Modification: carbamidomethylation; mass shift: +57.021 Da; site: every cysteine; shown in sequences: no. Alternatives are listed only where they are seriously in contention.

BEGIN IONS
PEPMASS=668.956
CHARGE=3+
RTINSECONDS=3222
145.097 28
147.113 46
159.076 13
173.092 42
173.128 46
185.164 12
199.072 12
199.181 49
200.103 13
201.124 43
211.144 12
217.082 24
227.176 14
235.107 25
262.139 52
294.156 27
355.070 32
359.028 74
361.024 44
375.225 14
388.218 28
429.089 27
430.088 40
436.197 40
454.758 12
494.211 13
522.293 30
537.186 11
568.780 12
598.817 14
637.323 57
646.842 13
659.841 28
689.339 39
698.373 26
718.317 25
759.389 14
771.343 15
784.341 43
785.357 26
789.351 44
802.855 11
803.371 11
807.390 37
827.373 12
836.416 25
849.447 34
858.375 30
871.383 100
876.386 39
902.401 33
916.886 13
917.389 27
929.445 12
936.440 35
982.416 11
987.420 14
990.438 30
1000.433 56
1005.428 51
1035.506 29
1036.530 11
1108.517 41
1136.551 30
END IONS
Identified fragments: a2 = 145.097, y1 = 147.113, int(SA) = 159.076, b2 = 173.092, int(SE-H2O) = 199.072, int(SE) = 217.082, int(FS) = 235.107, y2 = 262.139, y3 = 375.225, y7^2 = 436.197, b10-H2O^2 = 494.211, y4 = 522.293, y5 = 637.323, b7 = 718.317, b8-H2O = 771.343, b8 = 789.351, y7-CH4SO = 807.390, b9-H2O = 858.375, y7 = 871.383, b9 = 876.386, y16^2 = 916.886, y16^2+i = 917.389, y8-H2O = 982.416, b10-H2O = 987.420, y8 = 1000.433, b10 = 1005.428
Possible identities:
1. ATSSHFSASEESM[Oxidation]DFLDK, 0.99
Formula: C84H125N21O34S; Calculated mass: 2003.8419 Da; Explained intensity: 46%; Bonds covered: 11 of 17; Source protein: MYND-type zinc finger-containing chromatin reader ZMYND8 (ZMYND8, Q9ULU4); Residues: 454-471; Organism: Homo sapiens; Measured neutral mass: 2003.846 Da; Residues whose order the peaks leave open: A1-T2, S3-S7, S12-M13

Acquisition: Organism: Homo sapiens. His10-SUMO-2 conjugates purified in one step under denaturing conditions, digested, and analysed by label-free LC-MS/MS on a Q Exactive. Sample conditions: strain: U2OS; treatment: hydroxyurea; time: 24 h; extract: His10-SUMO-2 conjugate purification (denaturing). For digestion, trypsin was used. How were the ions fragmented? By HCD.